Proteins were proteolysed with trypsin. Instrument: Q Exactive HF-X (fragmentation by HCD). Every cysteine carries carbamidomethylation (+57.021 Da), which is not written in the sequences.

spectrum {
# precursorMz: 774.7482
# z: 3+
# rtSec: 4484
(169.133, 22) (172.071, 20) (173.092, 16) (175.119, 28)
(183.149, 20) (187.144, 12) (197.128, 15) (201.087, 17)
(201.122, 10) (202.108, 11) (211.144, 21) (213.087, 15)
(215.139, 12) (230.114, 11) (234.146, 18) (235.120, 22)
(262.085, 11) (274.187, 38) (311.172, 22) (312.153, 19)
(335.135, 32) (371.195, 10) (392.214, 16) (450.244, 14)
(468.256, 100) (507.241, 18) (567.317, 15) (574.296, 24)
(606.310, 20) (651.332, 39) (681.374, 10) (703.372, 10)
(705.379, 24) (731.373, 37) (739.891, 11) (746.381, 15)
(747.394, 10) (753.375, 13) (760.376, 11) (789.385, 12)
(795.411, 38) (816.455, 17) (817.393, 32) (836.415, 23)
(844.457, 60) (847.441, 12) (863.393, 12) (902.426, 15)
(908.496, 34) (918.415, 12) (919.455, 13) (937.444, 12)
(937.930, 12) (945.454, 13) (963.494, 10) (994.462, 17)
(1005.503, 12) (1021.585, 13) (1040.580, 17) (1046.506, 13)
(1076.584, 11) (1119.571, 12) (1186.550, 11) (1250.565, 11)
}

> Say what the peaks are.
* 468.256 = y4
* 844.457 = b9
* 795.411 = y7
* 731.373 = b8
* 908.496 = y8
* 311.172 = int PVN
* 211.144 = b2
* 183.149 = a2
* 234.146 = y2
* 1040.580 = b11
* 450.244 = y4-18
* 1021.585 = y9
* 739.891 = y13(2+)
* 681.374 = y6

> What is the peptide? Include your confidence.
IPVGSYGGLPVNM(+15.99)LLNNVPHSK, secure, 99%

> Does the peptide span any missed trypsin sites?
No missed sites.

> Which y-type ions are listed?
y2, y4, y6, y7, y8, y9 and y13.